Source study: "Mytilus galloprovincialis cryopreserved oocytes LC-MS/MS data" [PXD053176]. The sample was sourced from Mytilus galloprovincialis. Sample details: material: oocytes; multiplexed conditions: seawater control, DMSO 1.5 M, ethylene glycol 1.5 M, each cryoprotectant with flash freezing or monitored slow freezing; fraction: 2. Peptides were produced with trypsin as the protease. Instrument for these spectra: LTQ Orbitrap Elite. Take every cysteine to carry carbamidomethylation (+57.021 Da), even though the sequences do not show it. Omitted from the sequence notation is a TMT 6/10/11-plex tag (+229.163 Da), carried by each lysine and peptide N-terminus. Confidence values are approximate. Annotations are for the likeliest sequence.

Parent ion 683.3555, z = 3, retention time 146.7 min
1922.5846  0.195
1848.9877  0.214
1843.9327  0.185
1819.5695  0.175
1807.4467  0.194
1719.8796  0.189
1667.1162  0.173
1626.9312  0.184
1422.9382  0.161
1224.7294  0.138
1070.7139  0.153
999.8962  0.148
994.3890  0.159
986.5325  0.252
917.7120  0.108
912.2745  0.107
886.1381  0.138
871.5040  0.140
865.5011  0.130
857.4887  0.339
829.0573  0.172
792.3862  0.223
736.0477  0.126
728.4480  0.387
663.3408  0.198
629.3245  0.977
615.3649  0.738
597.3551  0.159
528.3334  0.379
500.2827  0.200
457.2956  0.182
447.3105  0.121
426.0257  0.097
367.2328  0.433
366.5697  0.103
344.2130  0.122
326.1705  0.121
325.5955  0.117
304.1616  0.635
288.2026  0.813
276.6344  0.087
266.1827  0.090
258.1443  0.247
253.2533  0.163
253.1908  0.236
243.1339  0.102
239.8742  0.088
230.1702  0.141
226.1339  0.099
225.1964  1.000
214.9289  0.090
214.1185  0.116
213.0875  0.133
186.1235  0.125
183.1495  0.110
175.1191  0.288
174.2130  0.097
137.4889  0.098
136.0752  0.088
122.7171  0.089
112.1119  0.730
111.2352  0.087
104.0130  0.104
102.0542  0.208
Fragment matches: [(288.2026, "y2"), (615.3649, "b4"), (728.4480, "b5"), (528.3334, "b3"), (857.4887, "b6"), (175.1191, "y1"), (986.5325, "b7"), (792.3862, "y6"), (102.0542, "E immonium"), (500.2827, "y4"), (663.3408, "y5"), (457.2956, "b2"), (597.3551, "b4-H2O"), (230.1702, "whole tag"), (344.2130, "b1"), (326.1705, "int PDL"), (136.0752, "Y immonium")]
Proposed sequence: NIASLEEAAQEYPDLR 99%
Chemical formula: C86[13C]4H143N22[15N]O31
Backbone bonds with an ion: 12 of 15
Precursor neutral mass: 2047.045 Da
Stretches of unproven order: A8-Q10, P13-D14